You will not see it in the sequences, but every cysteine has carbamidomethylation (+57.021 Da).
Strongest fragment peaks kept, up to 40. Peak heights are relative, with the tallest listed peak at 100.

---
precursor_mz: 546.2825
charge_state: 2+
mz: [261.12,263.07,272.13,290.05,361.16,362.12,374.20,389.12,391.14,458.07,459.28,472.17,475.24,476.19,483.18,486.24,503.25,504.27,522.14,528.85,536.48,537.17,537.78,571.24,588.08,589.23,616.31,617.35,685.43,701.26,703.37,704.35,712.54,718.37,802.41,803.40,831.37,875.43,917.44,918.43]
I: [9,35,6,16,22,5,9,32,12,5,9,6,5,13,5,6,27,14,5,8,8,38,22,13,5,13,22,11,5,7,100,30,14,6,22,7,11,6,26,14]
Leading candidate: SSDVSIEINK
Reliability: 99%
Competing matches: nothing close
PTMs: none
Calculated mass: 1090.5506 Da
Mass error: -0.2 ppm
Species: Ceratopteris richardii
Interpreted peaks: 261.12 y2 | 374.20 y3 | 503.25 y4 | 616.31 y5 | 703.37 y6 | 802.41 y7 | 917.44 y8 | 459.28 y8^2 | 290.05 b3 | 389.12 b4 | 476.19 b5 | 589.23 b6 | 718.37 b7 | 831.37 b8 | 486.24 y4-NH3 | 685.43 y6-H2O | 272.13 b3-H2O | 458.07 b5-H2O | 571.24 b6-H2O | 701.26 b7-NH3 | 361.16 a4 | 537.17 precursor-H2O^2 | 617.35 y5+i | 704.35 y6+i | 918.43 y8+i

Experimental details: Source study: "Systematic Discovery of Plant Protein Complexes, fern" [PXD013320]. The sample originates from Ceratopteris richardii. The sample: run type: fraction series; material: frond extract; extract: native extract, size exclusion chromatography. Cleaved with trypsin. Source instrument: Orbitrap Fusion. Expect fragment mass errors of up to 0.5 m/z.